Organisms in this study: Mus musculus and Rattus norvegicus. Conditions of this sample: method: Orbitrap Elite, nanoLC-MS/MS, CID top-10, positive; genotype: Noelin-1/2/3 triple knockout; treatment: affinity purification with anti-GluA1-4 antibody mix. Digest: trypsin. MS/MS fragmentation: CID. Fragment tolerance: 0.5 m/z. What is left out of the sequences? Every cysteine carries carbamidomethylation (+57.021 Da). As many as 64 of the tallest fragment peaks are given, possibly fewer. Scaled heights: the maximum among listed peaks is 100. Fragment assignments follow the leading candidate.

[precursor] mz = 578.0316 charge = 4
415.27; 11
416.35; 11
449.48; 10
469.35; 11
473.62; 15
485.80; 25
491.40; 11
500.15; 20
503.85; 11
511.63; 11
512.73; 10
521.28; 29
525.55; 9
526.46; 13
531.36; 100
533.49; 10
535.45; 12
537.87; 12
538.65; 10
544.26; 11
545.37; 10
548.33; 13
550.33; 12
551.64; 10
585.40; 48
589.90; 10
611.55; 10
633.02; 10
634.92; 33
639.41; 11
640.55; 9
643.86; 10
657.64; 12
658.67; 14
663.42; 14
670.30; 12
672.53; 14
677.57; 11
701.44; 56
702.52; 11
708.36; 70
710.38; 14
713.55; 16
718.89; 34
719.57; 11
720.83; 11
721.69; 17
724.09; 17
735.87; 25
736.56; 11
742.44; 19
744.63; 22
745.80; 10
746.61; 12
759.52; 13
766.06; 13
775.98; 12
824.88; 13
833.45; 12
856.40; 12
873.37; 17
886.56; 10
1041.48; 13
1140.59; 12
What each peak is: 416.35 y3 +IQR; 531.36 y4 +D; 701.44 y6 +GI; 886.56 y8 +GQ; 585.40 y10(2+) +PW; 634.92 y11(2+) +V; 718.89 y13(2+) +PA; 775.98 y14(2+) +N; 873.37 b9; 1041.48 b11 +PA; 521.28 b11(2+); 1140.59 b12 +V; 833.45 b17(2+); 856.40 b9-NH3; 415.27 b5 or y7(2+); 670.30 b7-H2O or y12(2+); 702.52 y6 13C
Top hit: GNAGDCLANPAVPWGQGIDIQR
Estimated probability: 90%
Mods: only the fixed ones
Calculated mass: 2308.1019 Da
Residues the ladder does not order: G1-A8, P10-A11, P13-W14, G15-Q16, I20-R22